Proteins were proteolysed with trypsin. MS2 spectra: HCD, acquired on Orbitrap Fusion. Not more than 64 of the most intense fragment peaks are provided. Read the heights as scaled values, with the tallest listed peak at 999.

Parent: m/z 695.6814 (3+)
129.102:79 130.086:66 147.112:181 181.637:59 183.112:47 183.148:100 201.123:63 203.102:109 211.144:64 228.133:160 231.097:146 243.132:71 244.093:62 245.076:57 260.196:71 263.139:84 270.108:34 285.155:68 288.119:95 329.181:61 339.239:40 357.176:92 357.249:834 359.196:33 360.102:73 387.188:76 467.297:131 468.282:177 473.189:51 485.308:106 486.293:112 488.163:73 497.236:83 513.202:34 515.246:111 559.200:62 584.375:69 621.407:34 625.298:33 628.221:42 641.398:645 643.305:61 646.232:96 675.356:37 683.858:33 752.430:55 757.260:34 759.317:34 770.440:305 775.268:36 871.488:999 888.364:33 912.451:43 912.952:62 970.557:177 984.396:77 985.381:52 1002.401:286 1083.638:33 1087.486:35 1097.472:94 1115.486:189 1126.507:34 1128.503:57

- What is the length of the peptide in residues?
  Its length is 20 residues.

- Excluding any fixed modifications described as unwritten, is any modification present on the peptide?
  Modifications to report: none.

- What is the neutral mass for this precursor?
  Subtract 1.00728 from the m/z and multiply the result by 3: 2084.022 Da.

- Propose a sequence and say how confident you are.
  GGLESAQDEDLVTEGVQPLK, 0.99

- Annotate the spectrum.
  y(1): 147.112
y(2): 260.196
y(3): 357.249
y(4): 485.308
y(5): 584.375
y(6): 641.398
y(7): 770.440
y(8): 871.488
y(9): 970.557
y(10): 1083.638
b(3): 228.133
b(4): 357.176
b(6): 515.246
b(7): 643.305
b(10): 1002.401
b(11): 1115.486
y(1)-18: 129.102
y(1)-17: 130.086
y(3)-18: 339.239
y(4)-18: 467.297
y(4)-17: 468.282
y(7)-18: 752.430
b(6)-18: 497.236
b(7)-18: 625.298
b(10)-18: 984.396
b(10)-17: 985.381
b(11)-18: 1097.472
a(4): 329.181
a(11): 1087.486
VT-18 internal: 183.112
PL-28 internal: 183.148
VT internal: 201.123
TE-28 internal: 203.102
PL internal: 211.144
TE internal: 231.097
LE internal: 243.132
QD internal: 244.093
DE internal: 245.076
ESA-18 internal: 270.108
GVQ internal: 285.155
ESA internal: 288.119
DED internal: 360.102
GLES internal: 387.188
DEDL internal: 473.189
QDED internal: 488.163

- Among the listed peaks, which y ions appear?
  y1, y2, y3, y4, y5, y6, y7, y8, y9 and y10.

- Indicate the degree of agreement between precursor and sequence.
  The m/z should be 695.6831 in theory, so the error is -2.4 ppm.

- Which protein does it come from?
  Rhodanese-like domain-containing protein 11, chloroplastic (STR11, Q0WWT7), residues 210 to 229; it is shared, with other genes numbering 2.

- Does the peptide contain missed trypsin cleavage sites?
  No site was missed.